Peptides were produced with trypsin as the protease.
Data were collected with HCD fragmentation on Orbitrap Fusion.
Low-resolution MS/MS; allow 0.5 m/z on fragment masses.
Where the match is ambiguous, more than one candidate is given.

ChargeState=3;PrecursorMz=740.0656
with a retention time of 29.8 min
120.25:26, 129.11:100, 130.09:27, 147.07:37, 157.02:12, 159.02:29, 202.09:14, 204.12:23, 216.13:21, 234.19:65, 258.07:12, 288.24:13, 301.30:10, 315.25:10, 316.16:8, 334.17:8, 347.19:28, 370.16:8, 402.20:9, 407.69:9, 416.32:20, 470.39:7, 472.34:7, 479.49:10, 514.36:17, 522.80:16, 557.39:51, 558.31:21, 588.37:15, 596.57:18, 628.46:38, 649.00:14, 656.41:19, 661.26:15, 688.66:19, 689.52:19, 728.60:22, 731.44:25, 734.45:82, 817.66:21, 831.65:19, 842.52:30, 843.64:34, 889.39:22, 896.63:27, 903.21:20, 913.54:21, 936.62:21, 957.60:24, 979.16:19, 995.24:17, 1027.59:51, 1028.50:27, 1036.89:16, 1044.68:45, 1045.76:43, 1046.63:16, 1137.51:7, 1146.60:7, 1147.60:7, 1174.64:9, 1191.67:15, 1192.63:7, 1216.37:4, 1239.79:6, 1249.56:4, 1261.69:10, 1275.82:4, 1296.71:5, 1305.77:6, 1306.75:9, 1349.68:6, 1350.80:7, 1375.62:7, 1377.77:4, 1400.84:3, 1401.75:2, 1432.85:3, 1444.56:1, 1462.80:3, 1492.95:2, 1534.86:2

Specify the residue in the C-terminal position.
K, that is, lysine.

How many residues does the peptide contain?
22 residues in total.

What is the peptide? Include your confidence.
KTANGLAADANFSNSKAPILSK - 99%

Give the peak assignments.
120.25 immonium F
129.11 y1-H2O
147.07 y1
216.13 y2-H2O
234.19 y2
301.30 b3
347.19 y3
472.34 b5
479.49 y9++
514.36 b11++
522.80 y10++
557.39 y5
558.31 y5 13C
596.57 y11++
628.46 y6
656.41 b7
688.66 b14++
734.45 precursor-H2O+++
817.66 y16++
831.65 b17++
842.52 b9
843.64 y8
913.54 b10
936.62 b19++
957.60 y9
995.24 y20++
1027.59 b11
1028.50 b11 13C
1036.89 b21++ or y21-H2O++
1044.68 y10
1146.60 a12
1174.64 b12
1191.67 y11
1192.63 y11 13C
1261.69 b13
1305.77 y12
1375.62 b14
1462.80 b15

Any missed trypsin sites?
2, located after K1 and K16.

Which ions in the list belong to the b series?
b3, b5, b7, b9, b10, b11, b12, b13, b14, b15, b17 and b19.

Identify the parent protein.
Leucine zipper protein 1 (Luzp1, Q8R4U7), residues 584 to 605 (not unique: other genes encoding it, 1).

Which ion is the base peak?
m/z: 129.11 | Ion: y1-H2O | Description: the last residue (K), charge 1+ after loss of water